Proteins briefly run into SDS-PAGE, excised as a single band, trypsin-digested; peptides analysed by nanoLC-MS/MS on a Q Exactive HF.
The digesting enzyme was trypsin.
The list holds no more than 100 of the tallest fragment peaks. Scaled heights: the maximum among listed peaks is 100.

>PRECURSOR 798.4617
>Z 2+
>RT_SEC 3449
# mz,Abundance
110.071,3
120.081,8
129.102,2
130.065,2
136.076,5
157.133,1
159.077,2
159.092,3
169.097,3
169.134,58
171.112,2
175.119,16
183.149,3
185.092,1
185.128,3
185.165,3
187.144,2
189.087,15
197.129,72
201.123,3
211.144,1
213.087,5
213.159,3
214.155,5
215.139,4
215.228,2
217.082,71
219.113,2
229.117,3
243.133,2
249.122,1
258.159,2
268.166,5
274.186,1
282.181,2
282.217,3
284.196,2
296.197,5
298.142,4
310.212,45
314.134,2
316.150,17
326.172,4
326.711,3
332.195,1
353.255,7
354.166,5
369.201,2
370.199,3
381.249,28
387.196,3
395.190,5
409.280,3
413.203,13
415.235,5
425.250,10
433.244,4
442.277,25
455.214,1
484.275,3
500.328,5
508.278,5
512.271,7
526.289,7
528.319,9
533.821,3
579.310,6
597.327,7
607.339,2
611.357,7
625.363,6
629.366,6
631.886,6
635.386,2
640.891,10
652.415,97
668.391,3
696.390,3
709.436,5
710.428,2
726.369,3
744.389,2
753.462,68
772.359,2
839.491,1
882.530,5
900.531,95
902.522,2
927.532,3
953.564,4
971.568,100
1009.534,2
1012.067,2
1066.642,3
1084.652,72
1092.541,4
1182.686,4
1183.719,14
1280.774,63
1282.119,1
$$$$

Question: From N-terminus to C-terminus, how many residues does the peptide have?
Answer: Residues: 15.

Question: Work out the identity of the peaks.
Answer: 175.119 = y1, 274.186 = y2, 442.277 = y4, 652.415 = y6, 753.462 = y7, 900.531 = y8, 971.568 = y9, 1084.652 = y10, 1183.719 = y11, 1280.774 = y12, 640.891 = y12++, 217.082 = b2, 316.150 = b3, 413.203 = b4, 512.271 = b5, 696.390 = b7, 425.250 = y4-NH3, 635.386 = y6-NH3, 953.564 = y9-H2O, 1066.642 = y10-H2O, 533.821 = y10-H2O++, 631.886 = y12-H2O++, 298.142 = b3-H2O, 395.190 = b4-H2O, 607.339 = b6-H2O, 189.087 = a2, 484.275 = a5, 157.133 = int LA-CO, 169.097 = int PA, 169.134 = int VP-CO, 171.112 = int AV, 183.149 = int PI-CO, 185.128 = int LA, 185.165 = int VL-CO, 197.129 = int VP, 201.123 = int EV-CO, 211.144 = int PI, 213.159 = int VL, 219.113 = int AF, 229.117 = int EV, 249.122 = int FT, 268.166 = int PAV, 282.181 = int IPA, 284.196 = int VLA, 296.197 = int VPV, 310.212 = int PVL, 326.172 = int EVP, 332.195 = int LAF, 381.249 = int PVLA, 409.280 = int VPVL, 433.244 = int LAFT, 528.319 = int PVLAF, 629.366 = int PVLAFT, 120.081 = Imm-F

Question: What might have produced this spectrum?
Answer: SEVPVLAFTPIPAVR
Confidence in the match: very strong

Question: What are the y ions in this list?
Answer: y1, y2, y4, y6, y7, y8, y9, y10, y11 and y12.

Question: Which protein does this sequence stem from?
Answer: Pyruvate kinase (pykA, Q0RH54), residues 390 to 404.

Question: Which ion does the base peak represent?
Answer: The peak at m/z 971.568 is assigned to y9, which represents the last 9 residues (AFTPIPAVR), charge 1+.

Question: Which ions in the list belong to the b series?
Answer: b2, b3, b4, b5 and b7.